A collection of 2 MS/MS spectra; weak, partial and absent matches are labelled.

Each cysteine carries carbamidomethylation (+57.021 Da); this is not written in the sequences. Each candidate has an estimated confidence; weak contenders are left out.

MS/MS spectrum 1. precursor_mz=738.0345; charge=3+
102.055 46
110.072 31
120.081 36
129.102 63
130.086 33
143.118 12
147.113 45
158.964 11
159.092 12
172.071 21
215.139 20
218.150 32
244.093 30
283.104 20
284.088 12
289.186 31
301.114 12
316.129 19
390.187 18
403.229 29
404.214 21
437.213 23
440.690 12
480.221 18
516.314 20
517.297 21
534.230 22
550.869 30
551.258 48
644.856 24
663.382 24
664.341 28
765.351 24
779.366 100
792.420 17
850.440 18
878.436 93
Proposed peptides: no confident match
Neutral mass: 2211.082 Da

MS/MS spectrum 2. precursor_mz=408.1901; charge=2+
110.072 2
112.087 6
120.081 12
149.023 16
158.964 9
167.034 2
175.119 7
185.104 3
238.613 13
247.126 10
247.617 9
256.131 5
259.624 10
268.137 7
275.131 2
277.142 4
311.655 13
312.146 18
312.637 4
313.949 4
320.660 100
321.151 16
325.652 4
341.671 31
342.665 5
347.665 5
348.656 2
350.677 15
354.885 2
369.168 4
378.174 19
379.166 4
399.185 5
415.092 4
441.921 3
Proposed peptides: unidentified
Neutral mass: 814.366 Da

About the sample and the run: The biological source of the sample is Rattus norvegicus. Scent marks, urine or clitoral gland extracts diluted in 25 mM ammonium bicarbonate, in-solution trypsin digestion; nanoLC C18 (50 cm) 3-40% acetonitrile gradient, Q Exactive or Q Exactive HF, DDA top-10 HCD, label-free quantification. Digestion: trypsin.